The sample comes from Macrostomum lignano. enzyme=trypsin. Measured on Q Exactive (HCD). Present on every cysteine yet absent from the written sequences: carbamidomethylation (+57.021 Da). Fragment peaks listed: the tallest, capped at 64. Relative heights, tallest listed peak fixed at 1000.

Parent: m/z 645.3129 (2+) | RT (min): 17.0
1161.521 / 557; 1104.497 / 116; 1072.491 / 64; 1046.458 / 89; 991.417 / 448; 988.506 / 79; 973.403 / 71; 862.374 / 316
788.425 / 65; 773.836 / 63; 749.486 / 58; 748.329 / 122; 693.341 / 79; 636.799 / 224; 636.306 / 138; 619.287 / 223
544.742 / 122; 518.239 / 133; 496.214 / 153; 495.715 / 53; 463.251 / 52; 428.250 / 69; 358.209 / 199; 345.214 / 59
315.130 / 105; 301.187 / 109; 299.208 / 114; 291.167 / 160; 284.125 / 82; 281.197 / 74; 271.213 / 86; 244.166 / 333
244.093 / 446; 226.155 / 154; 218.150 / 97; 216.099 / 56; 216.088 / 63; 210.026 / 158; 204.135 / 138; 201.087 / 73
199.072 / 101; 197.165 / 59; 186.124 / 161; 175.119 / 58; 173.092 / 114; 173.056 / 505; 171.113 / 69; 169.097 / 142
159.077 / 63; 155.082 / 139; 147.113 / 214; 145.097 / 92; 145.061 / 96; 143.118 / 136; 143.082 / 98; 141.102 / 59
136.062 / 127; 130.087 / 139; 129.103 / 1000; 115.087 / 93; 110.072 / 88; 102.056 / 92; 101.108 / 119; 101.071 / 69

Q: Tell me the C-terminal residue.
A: Lysine (K).

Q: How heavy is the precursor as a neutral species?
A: 1288.611 Da; that is (m/z − 1.00728) times 2.

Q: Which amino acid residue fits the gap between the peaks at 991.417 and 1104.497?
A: The gap is 113.080, which matches leucine or isoleucine (L/I), residue mass 113.084.

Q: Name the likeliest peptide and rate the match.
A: KGIENETCGGPK
Match probability: 99%
Could also be: none close

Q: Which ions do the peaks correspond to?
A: 147.11 -> y1+ +K | 244.17 -> y2+ +P | 301.19 -> y3+ +G | 358.21 -> y4+ +G | 518.24 -> y5+ +C | 619.29 -> y6+ +T | 748.33 -> y7+ +E | 862.37 -> y8+ +N | 991.42 -> y9+ +E | 496.21 -> y9++ | 1104.50 -> y10+ +I | 1161.52 -> y11+ +G | 186.12 -> b2+ +KG | 299.21 -> b3+ +I | 428.25 -> b4+ +E | 1046.46 -> b10+ | 129.10 -> y1-H2O+ | 130.09 -> y1-NH3+ | 226.16 -> y2-H2O+ | 973.40 -> y9-H2O+ | 169.10 -> b2-NH3+ | 281.20 -> b3-H2O+ | 101.11 -> a1+ | 271.21 -> a3+ | 636.31 -> prec-H2O++ | 636.80 -> prec-NH3++ | 143.12 -> internal GI-CO | 155.08 -> internal GP | 171.11 -> internal GI | 216.10 -> internal EN-CO | 244.09 -> internal EN | 102.06 -> Imm-E

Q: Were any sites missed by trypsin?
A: The number of missed sites is 1: after K1.

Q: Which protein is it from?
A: WSC domain-containing protein (BOX15_Mlig011934g1, A0A267DYE1), residues 214 to 225; number of other genes with the same peptide: 1.